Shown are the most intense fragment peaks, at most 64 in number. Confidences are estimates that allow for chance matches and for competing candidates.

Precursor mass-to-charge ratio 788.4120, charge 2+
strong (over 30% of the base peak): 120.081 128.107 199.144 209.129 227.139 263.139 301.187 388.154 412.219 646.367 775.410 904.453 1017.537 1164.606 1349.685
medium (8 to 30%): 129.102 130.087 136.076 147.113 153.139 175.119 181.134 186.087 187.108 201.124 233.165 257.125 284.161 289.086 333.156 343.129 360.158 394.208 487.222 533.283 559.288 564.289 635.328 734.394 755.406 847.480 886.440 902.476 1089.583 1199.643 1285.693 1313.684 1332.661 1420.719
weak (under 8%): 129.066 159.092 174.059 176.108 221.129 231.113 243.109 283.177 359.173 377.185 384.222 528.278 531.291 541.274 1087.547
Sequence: (ac)-LAGQFLEELRNPF
Confidence in the match: firm
Mass error: +0.1 ppm; Matched intensity: 73%; From protein: Myelin-oligodendrocyte glycoprotein (MOG, Q16653); Residues: 235-247; Species: Homo sapiens; Observed mass: 1574.809 Da
Assignments: 263.139 [y2], 377.185 [y3], 533.283 [y4], 646.367 [y5], 775.410 [y6], 904.453 [y7], 1017.537 [y8], 1164.606 [y9], 1349.685 [y11], 1420.719 [y12], 227.139 [b2], 284.161 [b3], 412.219 [b4], 559.288 [b5], 1199.643 [b10], 1313.684 [b11], 359.173 [y3-H2O], 360.158 [y3-NH3], 886.440 [y7-H2O], 1332.661 [y11-NH3], 209.129 [b2-H2O], 394.208 [b4-H2O], 541.274 [b5-H2O], 128.107 [a1], 199.144 [a2], 384.222 [a4], 531.291 [a5], 1285.693 [a11], 129.066 [internal AG], 186.087 [internal GQ], 257.125 [internal AGQ], 333.156 [internal GQF], 528.278 [internal EELR], 120.081 [immonium F]

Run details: Biological source: Homo sapiens. The sample: clinical group: histologically normal; time: adult; material: frontal cortex; extract: SDS-PAGE gel protein fractionation; method: gel fractionation, LTQ Orbitrap Elite; fraction: 20. Precursor fragmentation: HCD.